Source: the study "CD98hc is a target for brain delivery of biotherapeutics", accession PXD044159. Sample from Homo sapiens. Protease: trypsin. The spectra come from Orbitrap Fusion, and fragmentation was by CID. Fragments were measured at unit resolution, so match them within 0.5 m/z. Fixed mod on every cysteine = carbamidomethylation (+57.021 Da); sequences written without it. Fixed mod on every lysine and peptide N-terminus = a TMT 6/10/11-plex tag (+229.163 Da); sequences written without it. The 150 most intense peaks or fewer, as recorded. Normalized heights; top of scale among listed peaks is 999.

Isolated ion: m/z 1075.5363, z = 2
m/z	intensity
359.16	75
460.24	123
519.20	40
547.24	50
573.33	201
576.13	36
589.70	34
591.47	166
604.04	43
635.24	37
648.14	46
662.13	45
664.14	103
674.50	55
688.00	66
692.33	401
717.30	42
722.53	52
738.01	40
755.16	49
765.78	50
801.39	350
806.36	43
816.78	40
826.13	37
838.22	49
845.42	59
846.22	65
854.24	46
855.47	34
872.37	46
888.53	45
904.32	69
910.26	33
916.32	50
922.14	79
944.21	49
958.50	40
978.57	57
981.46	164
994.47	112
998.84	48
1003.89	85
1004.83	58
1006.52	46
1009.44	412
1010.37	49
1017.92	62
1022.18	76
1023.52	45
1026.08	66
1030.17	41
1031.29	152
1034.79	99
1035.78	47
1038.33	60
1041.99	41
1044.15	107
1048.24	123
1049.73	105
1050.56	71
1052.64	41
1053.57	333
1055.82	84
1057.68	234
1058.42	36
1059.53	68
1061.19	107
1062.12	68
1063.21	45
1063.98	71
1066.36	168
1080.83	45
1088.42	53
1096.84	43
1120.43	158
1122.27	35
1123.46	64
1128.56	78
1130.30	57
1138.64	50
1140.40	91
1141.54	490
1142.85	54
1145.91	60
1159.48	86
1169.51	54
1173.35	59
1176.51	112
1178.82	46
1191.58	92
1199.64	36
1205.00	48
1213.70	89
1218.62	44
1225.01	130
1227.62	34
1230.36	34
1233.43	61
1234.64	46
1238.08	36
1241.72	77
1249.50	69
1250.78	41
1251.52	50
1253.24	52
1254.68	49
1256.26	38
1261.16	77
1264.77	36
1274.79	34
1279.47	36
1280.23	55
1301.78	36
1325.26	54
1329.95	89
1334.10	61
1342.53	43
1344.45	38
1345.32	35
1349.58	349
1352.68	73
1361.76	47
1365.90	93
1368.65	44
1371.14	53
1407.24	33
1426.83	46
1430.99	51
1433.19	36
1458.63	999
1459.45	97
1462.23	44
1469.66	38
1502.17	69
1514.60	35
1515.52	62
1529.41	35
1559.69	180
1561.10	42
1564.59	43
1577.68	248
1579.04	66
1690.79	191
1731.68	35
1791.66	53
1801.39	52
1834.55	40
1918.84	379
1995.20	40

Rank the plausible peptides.
ETMTPGYPQDLDIIDGR - 99%

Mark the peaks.
m/z 359.16: b1
m/z 460.24: y4 or b2
m/z 573.33: y5
m/z 692.33: b4
m/z 801.39: y7
m/z 981.46: a7
m/z 1009.44: b7
m/z 1010.37: b7 iso1
m/z 1066.36: precursor-H2O++
m/z 1088.42: b8-H2O
m/z 1123.46: y10-H2O
m/z 1141.54: y10
m/z 1349.58: b10
m/z 1458.63: y13
m/z 1459.45: y13 iso1
m/z 1559.69: y14
m/z 1577.68: b12
m/z 1690.79: y15 or b13
m/z 1918.84: b15

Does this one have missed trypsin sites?
No.